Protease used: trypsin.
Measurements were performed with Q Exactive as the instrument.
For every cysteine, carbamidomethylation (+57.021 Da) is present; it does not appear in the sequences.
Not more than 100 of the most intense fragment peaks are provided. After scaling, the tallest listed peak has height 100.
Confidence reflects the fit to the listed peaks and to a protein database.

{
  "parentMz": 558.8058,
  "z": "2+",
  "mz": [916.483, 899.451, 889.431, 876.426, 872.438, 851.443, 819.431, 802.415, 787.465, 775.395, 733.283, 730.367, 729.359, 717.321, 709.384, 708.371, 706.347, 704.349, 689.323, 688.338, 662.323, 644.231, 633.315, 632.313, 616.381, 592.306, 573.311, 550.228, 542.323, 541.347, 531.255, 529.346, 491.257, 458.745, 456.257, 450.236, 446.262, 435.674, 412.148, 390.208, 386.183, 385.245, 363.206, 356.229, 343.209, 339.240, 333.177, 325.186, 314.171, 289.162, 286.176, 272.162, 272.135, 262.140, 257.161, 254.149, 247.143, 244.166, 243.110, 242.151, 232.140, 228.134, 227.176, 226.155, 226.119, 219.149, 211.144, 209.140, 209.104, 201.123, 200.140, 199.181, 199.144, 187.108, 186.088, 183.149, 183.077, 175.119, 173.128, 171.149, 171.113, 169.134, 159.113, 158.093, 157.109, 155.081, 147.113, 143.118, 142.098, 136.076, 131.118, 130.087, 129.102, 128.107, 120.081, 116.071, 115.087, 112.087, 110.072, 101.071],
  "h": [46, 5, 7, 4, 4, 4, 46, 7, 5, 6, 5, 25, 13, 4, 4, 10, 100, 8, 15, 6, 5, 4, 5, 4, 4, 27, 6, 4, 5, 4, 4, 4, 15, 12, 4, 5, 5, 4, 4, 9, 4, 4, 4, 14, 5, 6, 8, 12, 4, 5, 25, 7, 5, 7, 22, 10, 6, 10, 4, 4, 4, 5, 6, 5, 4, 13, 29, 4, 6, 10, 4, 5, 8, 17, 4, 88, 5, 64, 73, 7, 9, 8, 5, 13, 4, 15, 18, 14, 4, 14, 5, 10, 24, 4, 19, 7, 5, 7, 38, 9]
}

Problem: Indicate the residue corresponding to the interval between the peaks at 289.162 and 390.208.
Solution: Measured gap 101.046 versus residue mass 101.048: a match to threonine (T).

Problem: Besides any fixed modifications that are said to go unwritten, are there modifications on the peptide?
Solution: No, none to report.

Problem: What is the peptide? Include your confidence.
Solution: SIPLNTTTNR (confidence 0.99)

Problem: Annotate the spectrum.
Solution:
112.087 → imm R-NH3
157.109 → y(1)-H2O
158.093 → y(1)-NH3
173.128 → a(2)
175.119 → y(1)
201.123 → b(2)
272.135 → y(2)-NH3
289.162 → y(2)
325.186 → int(PLN)
390.208 → y(3)
450.236 → y(8)-NH3²⁺
458.745 → y(8)²⁺
491.257 → y(4)
592.306 → y(5)
688.338 → y(6)-H2O
689.323 → y(6)-NH3
706.347 → y(6)
709.384 → b(7)-H2O
819.431 → y(7)
899.451 → y(8)-NH3
916.483 → y(8)

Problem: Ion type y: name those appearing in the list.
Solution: y1, y2, y3, y4, y5, y6, y7 and y8.